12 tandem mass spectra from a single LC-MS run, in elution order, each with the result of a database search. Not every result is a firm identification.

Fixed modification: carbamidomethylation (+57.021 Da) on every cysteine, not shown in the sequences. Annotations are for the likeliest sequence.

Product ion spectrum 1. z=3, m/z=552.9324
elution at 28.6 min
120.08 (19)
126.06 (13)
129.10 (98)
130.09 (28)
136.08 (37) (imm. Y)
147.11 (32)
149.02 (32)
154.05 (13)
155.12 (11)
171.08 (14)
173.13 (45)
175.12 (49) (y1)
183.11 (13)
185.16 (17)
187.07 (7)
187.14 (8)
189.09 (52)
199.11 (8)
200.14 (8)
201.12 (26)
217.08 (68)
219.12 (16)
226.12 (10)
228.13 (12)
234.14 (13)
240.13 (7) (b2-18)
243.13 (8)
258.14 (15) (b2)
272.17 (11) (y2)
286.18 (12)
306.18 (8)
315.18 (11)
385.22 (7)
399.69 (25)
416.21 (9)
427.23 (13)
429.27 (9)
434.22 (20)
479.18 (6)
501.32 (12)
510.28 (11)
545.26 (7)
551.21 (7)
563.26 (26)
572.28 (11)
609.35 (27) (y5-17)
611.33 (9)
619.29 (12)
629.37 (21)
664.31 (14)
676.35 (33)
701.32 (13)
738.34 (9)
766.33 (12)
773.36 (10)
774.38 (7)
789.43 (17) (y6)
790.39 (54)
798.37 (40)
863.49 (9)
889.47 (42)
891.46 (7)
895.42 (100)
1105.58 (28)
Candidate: KENDYTDYPTRPR with an M+2 precursor
Confidence in the match: 0.60

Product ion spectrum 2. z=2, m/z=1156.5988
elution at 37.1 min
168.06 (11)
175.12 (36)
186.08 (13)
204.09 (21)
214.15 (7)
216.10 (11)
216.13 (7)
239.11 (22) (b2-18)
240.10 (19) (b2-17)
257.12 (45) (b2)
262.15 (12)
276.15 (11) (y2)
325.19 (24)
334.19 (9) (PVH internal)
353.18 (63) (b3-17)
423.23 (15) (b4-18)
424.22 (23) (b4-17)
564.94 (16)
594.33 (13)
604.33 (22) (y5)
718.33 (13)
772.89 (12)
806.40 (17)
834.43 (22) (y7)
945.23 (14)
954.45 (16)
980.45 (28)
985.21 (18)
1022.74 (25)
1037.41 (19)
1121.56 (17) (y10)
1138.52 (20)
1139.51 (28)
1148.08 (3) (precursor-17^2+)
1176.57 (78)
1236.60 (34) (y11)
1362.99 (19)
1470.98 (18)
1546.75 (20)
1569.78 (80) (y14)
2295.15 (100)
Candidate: QQIASSKPVHDTSVTQ(+0.98)TNIEK
Confidence in the match: 0.85
Formula: C97H162N28O37; Bonds covered: 7 of 20; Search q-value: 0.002; Stretches of unproven order: I3-K7, P8-H10, T12-V14, T15-Q16, T17-I19, E20-K21

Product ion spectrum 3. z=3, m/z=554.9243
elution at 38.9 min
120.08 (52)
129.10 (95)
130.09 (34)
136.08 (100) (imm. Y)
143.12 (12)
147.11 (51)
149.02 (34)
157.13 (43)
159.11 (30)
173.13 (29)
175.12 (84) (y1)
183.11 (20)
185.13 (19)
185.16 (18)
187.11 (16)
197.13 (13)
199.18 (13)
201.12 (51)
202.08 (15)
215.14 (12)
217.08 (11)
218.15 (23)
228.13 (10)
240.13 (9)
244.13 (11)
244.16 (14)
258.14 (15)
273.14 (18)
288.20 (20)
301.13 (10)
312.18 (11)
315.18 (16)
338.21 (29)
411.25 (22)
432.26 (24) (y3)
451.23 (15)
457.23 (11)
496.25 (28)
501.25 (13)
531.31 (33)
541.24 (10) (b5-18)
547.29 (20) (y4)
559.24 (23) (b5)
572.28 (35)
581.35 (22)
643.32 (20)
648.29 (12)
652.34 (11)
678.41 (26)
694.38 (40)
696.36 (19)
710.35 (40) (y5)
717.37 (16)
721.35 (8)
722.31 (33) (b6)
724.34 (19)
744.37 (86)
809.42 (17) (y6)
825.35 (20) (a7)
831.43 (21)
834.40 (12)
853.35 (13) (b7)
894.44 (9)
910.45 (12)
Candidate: DRGETYMVYDKER with an M+1 precursor
Confidence in the match: 0.99
Formula: C70H108N20O25S; Bonds covered: 7 of 12; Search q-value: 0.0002; Stretches of unproven order: D1-T5, K11-E12

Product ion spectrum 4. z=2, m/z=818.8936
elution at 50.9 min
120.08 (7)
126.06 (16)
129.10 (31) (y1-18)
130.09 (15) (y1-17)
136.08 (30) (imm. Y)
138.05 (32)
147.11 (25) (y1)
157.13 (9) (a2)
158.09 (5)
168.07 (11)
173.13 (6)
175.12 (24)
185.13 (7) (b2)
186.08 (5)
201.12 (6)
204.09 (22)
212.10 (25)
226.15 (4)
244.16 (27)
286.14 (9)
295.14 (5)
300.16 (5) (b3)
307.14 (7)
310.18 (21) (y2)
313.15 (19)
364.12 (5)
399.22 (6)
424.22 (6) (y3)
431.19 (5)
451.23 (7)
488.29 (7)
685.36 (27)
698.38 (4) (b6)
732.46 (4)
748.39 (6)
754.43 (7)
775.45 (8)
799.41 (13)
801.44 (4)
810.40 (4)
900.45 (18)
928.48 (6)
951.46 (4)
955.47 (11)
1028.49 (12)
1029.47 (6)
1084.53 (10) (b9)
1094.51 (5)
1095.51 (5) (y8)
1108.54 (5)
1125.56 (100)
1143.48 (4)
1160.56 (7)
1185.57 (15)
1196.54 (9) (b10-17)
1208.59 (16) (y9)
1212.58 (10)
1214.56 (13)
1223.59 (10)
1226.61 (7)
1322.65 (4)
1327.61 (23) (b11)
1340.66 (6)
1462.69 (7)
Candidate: LADELRQEQ(+0.98)ENYK
Confidence in the match: 0.75
Alternatives: LADELRQ(+0.98)EQENYK, probability 0.15; LADELRQEQEN(+0.98)YK, probability 0.10
The site of the modification is ambiguous.

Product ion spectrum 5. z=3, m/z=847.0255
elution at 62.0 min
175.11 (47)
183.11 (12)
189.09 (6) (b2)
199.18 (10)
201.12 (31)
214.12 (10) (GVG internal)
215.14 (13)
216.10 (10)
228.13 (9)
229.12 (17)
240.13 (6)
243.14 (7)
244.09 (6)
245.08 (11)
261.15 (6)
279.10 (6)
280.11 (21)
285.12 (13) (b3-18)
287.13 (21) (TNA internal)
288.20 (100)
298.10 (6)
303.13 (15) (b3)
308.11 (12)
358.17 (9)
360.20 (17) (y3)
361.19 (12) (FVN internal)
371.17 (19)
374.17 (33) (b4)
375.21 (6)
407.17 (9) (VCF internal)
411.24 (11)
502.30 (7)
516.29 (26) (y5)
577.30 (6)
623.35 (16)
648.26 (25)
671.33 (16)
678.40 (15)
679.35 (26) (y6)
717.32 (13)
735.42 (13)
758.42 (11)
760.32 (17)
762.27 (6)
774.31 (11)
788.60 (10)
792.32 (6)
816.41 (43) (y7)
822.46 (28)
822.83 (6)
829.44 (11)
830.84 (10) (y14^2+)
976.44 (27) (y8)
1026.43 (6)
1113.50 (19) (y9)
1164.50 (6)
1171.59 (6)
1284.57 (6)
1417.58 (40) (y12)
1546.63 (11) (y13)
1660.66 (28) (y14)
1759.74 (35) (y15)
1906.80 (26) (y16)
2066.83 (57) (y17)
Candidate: STNAVCFVNEGSCHCHYGVGQR
Confidence in the match: 0.99
Formula: C103H155N35O35S3; Bonds covered: 15 of 21; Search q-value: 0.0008; Specificity: one end was not made by the enzyme; Stretches of unproven order: S1-T2, G11-C13, G18-V19, G20-R22

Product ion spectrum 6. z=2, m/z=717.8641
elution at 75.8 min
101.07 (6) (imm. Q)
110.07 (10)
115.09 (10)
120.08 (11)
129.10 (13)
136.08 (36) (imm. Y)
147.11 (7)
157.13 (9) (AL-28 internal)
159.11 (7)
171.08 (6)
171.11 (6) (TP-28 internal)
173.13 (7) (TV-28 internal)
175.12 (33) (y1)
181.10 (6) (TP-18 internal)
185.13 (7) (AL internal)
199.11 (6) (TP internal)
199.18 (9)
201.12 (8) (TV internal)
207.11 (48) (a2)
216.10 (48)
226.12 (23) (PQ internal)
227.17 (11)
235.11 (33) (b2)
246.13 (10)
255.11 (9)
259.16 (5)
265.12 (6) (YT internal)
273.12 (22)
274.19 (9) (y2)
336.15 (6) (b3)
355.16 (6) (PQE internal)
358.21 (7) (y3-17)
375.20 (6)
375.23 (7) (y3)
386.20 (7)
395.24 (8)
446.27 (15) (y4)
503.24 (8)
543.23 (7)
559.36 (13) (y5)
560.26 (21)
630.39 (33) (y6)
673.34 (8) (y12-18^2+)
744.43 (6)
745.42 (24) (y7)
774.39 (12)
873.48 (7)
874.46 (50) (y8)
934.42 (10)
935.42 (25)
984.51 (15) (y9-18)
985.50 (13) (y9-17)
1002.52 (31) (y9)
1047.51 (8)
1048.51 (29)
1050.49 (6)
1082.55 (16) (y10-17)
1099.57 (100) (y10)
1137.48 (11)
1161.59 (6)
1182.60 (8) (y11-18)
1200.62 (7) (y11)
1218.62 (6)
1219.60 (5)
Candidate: AYTPQEN(+0.98)ALATVR
Confidence in the match: 0.98
Formula: C62H99N17O22; Bonds covered: 11 of 12; Stretches of unproven order: A1-Y2

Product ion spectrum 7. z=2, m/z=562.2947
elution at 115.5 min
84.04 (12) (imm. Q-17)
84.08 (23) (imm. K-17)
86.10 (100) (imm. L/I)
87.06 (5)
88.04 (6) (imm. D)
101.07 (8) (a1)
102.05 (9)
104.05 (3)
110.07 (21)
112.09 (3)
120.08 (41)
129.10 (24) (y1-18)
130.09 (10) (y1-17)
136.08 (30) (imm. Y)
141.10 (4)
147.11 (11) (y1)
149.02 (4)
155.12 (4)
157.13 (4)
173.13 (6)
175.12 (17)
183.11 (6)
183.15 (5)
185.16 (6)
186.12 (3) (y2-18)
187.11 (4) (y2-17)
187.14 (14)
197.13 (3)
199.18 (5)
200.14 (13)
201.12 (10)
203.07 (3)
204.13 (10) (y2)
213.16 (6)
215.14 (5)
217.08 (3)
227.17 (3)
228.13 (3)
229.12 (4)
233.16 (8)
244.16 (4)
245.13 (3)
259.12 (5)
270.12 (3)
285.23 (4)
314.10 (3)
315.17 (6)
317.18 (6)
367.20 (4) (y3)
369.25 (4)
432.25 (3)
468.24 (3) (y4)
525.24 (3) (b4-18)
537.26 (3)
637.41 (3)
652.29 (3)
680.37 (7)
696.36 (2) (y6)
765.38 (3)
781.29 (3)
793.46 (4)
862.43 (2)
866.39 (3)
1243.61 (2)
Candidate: QWLDITYGK
Confidence in the match: 0.80

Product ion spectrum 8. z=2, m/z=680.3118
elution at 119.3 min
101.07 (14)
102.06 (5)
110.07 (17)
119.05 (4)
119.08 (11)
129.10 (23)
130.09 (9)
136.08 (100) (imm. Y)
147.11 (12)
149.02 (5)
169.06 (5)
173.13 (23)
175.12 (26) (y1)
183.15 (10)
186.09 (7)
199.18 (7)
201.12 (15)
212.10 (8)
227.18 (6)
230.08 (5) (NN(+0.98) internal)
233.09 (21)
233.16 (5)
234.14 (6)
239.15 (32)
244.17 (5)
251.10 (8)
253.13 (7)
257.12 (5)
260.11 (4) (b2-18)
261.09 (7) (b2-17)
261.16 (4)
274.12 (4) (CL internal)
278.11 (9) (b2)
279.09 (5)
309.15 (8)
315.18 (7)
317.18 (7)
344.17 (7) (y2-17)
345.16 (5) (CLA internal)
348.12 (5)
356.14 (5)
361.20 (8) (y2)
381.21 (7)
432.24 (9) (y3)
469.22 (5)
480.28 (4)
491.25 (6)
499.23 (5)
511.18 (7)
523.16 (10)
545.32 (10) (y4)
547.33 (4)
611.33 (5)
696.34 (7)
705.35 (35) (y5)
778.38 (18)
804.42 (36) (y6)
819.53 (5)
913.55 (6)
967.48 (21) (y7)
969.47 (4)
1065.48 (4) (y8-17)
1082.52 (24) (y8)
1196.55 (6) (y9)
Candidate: YNN(+0.98)YVCLAWR
Confidence in the match: 0.99
Formula: C62H86N16O17S; Bonds covered: 9 of 9; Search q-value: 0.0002; Stretches of unproven order: none

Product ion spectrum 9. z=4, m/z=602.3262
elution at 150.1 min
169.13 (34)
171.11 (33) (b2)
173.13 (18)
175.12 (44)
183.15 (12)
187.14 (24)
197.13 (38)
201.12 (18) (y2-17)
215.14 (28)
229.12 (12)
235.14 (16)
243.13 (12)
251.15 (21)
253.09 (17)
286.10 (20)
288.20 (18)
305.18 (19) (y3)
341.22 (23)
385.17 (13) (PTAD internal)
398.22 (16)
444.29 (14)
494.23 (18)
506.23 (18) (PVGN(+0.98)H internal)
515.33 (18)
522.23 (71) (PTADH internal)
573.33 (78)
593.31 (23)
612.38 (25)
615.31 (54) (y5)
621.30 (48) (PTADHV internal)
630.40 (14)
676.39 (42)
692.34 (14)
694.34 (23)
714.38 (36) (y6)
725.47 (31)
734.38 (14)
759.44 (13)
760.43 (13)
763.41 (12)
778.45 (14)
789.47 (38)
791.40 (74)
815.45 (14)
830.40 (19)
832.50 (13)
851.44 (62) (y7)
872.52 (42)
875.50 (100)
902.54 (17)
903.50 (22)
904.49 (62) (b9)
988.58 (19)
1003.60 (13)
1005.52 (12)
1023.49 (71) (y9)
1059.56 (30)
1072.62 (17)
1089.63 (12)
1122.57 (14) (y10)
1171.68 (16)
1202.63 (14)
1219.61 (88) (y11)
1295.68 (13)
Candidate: LGLPTADHVLGLPVGN(+0.98)HVYFSAK
Confidence in the match: 0.90
Formula: C112H172N28O31; Bonds covered: 9 of 22; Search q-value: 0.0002; Stretches of unproven order: L1-G2, L3-V9, L10-L12, G15-N16, Y19-F20, S21-K23

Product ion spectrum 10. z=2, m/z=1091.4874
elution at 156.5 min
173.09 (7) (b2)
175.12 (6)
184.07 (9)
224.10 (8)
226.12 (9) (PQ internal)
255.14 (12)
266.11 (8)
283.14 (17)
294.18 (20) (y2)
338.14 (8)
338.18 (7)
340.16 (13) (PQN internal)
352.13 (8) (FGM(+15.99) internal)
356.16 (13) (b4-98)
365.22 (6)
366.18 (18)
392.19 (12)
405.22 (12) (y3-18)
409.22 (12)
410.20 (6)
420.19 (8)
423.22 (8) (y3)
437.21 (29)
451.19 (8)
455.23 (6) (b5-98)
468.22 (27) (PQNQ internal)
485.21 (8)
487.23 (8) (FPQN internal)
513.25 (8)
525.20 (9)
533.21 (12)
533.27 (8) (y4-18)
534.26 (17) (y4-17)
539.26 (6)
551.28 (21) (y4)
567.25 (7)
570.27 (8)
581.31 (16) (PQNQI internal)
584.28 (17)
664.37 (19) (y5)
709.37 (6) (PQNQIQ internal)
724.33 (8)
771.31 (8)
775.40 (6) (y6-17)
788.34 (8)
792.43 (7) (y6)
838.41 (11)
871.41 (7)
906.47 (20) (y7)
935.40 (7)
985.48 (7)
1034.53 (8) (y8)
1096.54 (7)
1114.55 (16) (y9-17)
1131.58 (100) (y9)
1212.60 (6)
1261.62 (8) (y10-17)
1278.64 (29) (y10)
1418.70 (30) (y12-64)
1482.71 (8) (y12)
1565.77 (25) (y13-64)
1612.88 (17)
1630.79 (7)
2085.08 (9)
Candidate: ATS(+79.97)NVFGM(+15.99)FPQNQIQEFK
Confidence in the match: 0.90
Formula: C94H141N24O32PS; Bonds covered: 11 of 17; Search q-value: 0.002; Stretches of unproven order: A1-T2, S3-F6, G7-M8, F17-K18

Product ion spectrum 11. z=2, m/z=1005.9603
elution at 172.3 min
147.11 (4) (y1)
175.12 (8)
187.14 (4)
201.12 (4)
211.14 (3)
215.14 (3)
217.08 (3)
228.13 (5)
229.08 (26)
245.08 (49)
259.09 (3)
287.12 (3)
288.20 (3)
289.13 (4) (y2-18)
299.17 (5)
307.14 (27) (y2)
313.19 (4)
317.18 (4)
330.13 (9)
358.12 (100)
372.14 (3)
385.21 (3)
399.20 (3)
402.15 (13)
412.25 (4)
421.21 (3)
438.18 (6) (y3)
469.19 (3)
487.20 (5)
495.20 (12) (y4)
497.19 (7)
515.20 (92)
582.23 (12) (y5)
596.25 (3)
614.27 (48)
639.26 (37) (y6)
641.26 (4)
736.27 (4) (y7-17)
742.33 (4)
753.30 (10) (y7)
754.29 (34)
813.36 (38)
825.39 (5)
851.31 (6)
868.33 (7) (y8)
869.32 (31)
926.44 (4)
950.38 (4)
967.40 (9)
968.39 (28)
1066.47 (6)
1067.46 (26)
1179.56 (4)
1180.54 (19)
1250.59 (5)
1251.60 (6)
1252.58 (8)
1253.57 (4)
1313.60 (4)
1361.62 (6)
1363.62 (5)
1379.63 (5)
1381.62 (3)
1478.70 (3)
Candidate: MAEEDVAALVIDNGSGMCK with an M+1 precursor
Confidence in the match: 0.50
Alternatives: MAEEDVAALVIDN(+0.98)GSGMCK, probability 0.30
The extra dalton could be deamidation or an isotope peak.

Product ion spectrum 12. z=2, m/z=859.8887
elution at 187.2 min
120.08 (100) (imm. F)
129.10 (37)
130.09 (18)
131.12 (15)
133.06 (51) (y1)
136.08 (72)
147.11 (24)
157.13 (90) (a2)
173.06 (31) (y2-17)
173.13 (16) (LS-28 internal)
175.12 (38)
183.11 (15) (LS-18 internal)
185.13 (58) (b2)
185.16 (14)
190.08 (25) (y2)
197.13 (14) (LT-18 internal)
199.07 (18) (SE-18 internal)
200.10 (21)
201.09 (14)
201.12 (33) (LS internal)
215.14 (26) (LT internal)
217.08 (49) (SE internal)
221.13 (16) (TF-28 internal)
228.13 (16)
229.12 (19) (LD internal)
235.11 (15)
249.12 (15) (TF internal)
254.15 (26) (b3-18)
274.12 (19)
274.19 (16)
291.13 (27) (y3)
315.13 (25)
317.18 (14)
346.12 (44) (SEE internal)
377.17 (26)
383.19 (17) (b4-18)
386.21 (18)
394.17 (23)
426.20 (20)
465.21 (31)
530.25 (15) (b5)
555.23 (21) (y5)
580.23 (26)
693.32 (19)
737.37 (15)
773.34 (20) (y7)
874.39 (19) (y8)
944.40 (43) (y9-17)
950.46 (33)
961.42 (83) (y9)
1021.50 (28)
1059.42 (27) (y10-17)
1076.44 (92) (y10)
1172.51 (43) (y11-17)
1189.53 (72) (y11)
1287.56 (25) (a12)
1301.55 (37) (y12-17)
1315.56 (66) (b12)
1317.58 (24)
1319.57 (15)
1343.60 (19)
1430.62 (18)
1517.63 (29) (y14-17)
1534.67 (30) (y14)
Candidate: ALSEELDSTFAELTGN plus a sodium ion in place of a proton (+21.982 Da), site not determined
Confidence in the match: 0.90

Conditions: The specimen is from Schistosoma mansoni. Sample details: material: male posterior third (back end); time: adult, 45 days after mouse infection; sex: male. The digestion used trypsin.